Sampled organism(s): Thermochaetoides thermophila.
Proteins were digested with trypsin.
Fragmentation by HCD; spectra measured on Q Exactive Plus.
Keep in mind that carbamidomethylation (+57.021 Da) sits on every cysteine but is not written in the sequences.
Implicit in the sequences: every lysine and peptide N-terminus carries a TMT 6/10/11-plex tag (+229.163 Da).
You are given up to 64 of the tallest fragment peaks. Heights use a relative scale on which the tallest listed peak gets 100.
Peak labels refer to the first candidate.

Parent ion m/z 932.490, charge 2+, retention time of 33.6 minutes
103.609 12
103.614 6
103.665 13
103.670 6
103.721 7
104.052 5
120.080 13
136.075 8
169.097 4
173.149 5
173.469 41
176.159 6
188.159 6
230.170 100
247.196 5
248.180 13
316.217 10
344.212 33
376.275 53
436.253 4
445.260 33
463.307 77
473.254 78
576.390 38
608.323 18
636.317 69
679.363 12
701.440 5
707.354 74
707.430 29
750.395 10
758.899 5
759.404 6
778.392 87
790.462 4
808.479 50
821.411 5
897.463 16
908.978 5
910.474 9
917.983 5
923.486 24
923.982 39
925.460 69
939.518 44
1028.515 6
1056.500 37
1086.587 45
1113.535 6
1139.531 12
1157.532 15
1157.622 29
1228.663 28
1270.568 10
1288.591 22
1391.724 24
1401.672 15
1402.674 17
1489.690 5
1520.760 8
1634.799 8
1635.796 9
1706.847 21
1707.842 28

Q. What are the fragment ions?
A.
y1: 376.275
y2: 463.307
y3: 576.390
y4: 707.430
y5: 808.479
y6: 939.518
y7: 1086.587
y8: 1157.622
y9: 1228.663
y10: 1391.724
y11: 1520.760
b1: 344.212
b2: 473.254
b3: 636.317
b4: 707.354
b5: 778.392
b6: 925.460
b7: 1056.500
b9: 1288.591
b10: 1401.672
y5-H2O: 790.462
b8-H2O: 1139.531
b9-H2O: 1270.568
a1: 316.217
a2: 445.260
a3: 608.323
a4: 679.363
a5: 750.395
a6: 897.463
prec-H2O^2: 923.486
prec-NH3^2: 923.982
imm M: 104.052
imm F: 120.080
imm Y: 136.075
intact tag: 230.170
b10+i: 1402.674

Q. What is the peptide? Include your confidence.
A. NEYAAFMTMISK (confidence 0.99)